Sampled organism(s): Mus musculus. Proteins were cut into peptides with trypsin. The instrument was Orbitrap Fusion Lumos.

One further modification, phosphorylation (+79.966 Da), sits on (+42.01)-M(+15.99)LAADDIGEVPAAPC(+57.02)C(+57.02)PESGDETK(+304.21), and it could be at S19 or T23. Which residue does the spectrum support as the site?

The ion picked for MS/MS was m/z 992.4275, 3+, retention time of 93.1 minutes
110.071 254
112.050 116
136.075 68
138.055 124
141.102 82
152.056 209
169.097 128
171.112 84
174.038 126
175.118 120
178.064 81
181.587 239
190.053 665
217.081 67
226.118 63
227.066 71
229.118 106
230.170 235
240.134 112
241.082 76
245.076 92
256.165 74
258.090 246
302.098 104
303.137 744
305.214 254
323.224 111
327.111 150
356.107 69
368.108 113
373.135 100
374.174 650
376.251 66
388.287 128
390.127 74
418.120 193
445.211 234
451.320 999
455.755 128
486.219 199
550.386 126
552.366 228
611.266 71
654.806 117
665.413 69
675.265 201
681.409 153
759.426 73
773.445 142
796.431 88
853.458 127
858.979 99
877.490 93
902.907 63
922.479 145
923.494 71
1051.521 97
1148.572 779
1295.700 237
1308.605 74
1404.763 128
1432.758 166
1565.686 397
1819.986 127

Ion evidence (y2 at 552.366, y3 at 681.409 and y5 at 853.458) fits S19, not T23. The modification is located at S19, i.e. (+42.01)-M(+15.99)LAADDIGEVPAAPC(+57.02)C(+57.02)PES(+79.97)GDETK(+304.21).

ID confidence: 99%
Fragment assignments: y1 (451.32), y8-H3PO4 (1148.57), b2 (303.14), b1 (190.05), b3 (374.17), y11-H3PO4 (1565.69), tag ion (305.21), internal PC(+57.02) (258.09), b4 (445.21), y2 (552.37), b6 (675.27), internal PC(+57.02)C(+57.02) (418.12), y3 (681.41), y6-H3PO4 (922.48), internal PA (169.10), y5 (853.46), y9-H3PO4 2+ (654.81), internal PAA (240.13), internal DI (229.12), internal ADD (302.10), internal AADD (373.14), y7-H3PO4 (1051.52), internal DE (245.08), y4 (796.43), internal IG (171.11), internal PA-CO (141.10), y9-H3PO4 (1308.61), internal LAA (256.17), internal DE-H2O (227.07), b6-CH4SO (611.27), internal DE-CO (217.08), y14-H3PO4 2+ (902.91)